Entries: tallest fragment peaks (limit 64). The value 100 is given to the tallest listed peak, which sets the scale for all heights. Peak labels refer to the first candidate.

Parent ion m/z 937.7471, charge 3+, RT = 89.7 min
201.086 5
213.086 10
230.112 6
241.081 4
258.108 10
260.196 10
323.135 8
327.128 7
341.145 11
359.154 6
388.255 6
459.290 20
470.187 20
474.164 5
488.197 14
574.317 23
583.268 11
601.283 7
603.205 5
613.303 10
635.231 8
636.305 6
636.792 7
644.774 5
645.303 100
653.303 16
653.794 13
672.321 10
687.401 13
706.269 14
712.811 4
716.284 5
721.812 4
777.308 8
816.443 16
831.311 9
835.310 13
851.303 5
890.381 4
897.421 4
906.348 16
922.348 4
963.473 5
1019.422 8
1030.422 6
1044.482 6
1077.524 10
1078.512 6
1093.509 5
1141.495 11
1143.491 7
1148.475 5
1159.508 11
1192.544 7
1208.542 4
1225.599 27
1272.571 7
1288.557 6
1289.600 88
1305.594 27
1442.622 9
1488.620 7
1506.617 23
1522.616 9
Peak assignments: {"b2-H2O": 213.086, "y2": 260.196, "int PDN": 327.128, "b3-H2O": 341.145, "b3": 359.154, "y3": 388.255, "y4": 459.290, "b4-H2O": 470.187, "b4": 488.197, "y5": 574.317, "b5-H2O": 583.268, "b5": 601.283, "b11-H2O(2+)": 644.774, "y11(2+)": 653.303, "b6": 672.321, "y6": 687.401, "y7": 816.443, "b8-H2O": 897.421, "b9": 1044.482, "y9": 1093.509, "b10-H2O": 1141.495, "b10": 1159.508, "y10": 1208.542, "y11": 1305.594, "b13-CH4SO": 1442.622, "b13-H2O": 1488.620, "b13": 1506.617}
Suggested sequence: ETQELAKDEDM[Oxidation]AEPDNM[Dioxidation]EIDAQIK [85%]
Mods: oxidation on M11 and dioxidation on M17
Molecular formula: C113H183N29O50S2
Precursor mass error: +3.0 ppm
Explained intensity: 40%
Bonds covered: 15 of 23

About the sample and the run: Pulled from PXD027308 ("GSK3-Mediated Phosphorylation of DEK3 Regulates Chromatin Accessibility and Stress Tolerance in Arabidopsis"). Sample organism: Arabidopsis thaliana. Cleavage enzyme: trypsin. The measurements used Q Exactive as the mass spectrometer and HCD for fragmentation.